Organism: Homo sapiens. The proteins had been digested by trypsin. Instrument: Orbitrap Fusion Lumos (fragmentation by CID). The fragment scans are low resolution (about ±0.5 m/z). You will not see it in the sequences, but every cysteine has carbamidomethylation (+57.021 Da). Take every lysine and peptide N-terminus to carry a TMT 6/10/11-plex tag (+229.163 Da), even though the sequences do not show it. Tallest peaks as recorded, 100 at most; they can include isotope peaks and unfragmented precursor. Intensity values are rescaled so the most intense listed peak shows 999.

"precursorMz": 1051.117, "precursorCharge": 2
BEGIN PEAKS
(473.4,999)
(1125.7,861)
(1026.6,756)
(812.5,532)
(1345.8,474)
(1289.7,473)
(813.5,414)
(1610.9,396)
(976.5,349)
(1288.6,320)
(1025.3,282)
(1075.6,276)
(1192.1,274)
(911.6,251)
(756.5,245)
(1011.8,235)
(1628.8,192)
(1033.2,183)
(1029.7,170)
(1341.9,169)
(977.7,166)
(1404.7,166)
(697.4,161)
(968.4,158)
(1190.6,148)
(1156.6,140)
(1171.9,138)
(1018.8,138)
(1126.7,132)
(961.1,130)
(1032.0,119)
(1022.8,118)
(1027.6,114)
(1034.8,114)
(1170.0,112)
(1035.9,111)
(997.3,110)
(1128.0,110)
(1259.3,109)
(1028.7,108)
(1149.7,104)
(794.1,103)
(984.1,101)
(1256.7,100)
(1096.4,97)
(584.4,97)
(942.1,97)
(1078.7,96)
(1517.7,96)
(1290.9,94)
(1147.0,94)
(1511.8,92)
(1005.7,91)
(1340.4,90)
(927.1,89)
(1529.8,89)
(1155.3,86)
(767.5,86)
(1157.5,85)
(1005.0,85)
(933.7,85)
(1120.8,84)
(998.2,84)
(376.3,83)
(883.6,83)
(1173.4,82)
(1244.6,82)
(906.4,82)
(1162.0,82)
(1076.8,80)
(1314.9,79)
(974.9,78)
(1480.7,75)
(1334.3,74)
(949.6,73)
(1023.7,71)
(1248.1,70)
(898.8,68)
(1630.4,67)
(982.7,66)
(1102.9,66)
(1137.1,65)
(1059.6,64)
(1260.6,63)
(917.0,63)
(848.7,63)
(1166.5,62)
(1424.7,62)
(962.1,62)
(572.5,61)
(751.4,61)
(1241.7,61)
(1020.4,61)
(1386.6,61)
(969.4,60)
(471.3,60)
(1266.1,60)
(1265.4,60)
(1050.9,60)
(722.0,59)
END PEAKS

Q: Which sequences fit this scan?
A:
* AIGLLDVDVYGPSVPK: 99%

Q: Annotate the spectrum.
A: 376.3 = y1, 471.3 = b3, 473.4 = y2, 572.5 = y3, 584.4 = b4, 697.4 = b5, 756.5 = y5, 812.5 = b6, 813.5 = y6, 883.6 = a7, 911.6 = b7, 976.5 = y7, 977.7 = y7 isotope, 1026.6 = b8, 1027.6 = b8 isotope, 1075.6 = y8, 1125.7 = b9, 1126.7 = b9 isotope, 1190.6 = y9, 1260.6 = a10, 1288.6 = b10, 1289.7 = y10, 1290.9 = y10 isotope, 1345.8 = b11, 1386.6 = y11-H2O, 1404.7 = y11, 1424.7 = b12-H2O, 1511.8 = b13-H2O, 1517.7 = y12, 1529.8 = b13, 1610.9 = b14-H2O, 1628.8 = b14